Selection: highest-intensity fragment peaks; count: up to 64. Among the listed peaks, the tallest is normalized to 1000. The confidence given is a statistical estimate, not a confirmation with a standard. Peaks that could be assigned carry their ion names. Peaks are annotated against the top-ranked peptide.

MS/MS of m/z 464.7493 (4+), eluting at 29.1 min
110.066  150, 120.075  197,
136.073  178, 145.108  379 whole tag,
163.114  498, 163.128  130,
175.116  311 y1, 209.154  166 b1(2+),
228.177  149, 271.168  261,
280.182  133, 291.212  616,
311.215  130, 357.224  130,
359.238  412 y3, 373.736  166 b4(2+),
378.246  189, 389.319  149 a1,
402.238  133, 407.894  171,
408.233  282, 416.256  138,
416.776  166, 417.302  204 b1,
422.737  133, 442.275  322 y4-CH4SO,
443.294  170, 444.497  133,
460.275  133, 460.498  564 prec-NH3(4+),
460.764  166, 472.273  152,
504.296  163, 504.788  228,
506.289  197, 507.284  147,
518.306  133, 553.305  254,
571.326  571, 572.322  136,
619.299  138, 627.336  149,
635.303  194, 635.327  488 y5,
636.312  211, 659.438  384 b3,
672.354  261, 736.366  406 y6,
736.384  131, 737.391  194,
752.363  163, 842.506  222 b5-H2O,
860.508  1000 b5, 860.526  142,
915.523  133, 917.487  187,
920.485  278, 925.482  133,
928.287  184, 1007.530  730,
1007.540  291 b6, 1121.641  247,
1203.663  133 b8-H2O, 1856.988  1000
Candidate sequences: {"[+144.1021]-K[+144.1021]IESNM[+15.9949]LTEM[+15.9949]ALR": "99%"}
Intensity explained: 34% | Bond coverage: 9 of 12 | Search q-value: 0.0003 | Observed mass: 1854.968 Da

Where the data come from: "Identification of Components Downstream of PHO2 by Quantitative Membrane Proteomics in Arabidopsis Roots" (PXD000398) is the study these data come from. The material is from Arabidopsis thaliana. The study searched for proteins downstream of the ubiquitin-conjugating enzyme PHO2 in Arabidopsis roots. It used iTRAQ-labelled quantitative membrane proteomics, comparing wild type and the pho2 mutant under two phosphate growth conditions, with SCX-fractionated replicate sets. Experimental condition: material: root; fraction: SCX fraction 48. Protein digestion was performed with trypsin. Mass spectrometer used: TripleTOF 5600.